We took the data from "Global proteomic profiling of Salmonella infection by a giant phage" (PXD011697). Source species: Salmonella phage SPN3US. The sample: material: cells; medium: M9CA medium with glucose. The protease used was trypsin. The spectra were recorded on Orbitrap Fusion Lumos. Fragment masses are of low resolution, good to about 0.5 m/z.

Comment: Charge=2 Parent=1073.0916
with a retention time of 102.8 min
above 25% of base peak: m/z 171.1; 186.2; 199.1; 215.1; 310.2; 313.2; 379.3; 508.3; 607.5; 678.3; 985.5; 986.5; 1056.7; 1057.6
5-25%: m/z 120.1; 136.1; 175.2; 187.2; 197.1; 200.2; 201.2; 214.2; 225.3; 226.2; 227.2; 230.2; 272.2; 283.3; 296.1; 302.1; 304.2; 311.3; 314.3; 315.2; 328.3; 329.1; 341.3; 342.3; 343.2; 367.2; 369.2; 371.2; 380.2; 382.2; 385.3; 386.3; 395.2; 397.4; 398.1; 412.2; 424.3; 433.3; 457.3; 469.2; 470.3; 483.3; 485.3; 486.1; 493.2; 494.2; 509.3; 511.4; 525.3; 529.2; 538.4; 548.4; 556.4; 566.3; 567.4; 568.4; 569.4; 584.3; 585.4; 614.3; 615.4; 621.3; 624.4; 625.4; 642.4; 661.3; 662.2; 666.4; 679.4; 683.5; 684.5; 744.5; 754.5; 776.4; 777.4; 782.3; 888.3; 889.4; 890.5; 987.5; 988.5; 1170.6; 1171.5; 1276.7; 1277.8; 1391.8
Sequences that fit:
* ITLLSNLNGYAPPIAVEFGR (confidence 99%)
Modified residues: none | Molecular formula: C99H157N25O28 | Calculated mass: 2144.1630 Da | Precursor mass error: +2.6 ppm | Measured neutral mass: 2144.169 Da | Residues the ladder does not order: I1-T2, L4-N6, L7-N8, G9-Y10, P12-I14, F18-G19
Identified fragments:
985.5  y9
310.2  b3-H2O
1056.7  y10
607.5  y5
215.1  b2
508.3  y4
678.3  y6
379.3  y3
1057.6  y10 13C
197.1  b2-H2O
214.2  y2-H2O
661.3  y6-NH3
328.3  b3
175.2  y1
642.4  b6
614.3  a6
136.1  immonium Y
1276.7  y12
679.4  y6 13C
625.4  b6-NH3
624.4  b6-H2O
120.1  immonium F